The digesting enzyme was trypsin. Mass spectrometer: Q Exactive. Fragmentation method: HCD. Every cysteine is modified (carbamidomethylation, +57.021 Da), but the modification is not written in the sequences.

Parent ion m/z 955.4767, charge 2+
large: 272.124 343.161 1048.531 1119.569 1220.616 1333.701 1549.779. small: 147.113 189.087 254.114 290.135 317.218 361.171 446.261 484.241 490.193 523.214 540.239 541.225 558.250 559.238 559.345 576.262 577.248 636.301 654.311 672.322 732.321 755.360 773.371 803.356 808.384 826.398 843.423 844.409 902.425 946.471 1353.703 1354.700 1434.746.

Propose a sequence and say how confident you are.
STTAN[Deamidated]TLTAPYNDLEAVK (98%)

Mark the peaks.
147.113,y1
189.087,b2
272.124,b3-H2O
290.135,b3
317.218,y3
343.161,b4-H2O
361.171,b4
446.261,y4
490.193,internal-PYND
559.238,b6-H2O
559.345,y5
577.248,b6
672.322,b7-H2O
732.321,internal-PYNDLE
773.371,b8-H2O
844.409,b9-H2O
946.471,parent-H2O++
1048.531,y9
1119.569,y10
1220.616,y11
1333.701,y12
1434.746,y13
1549.779,y14

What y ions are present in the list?
y1, y3, y4, y5, y9, y10, y11, y12, y13 and y14.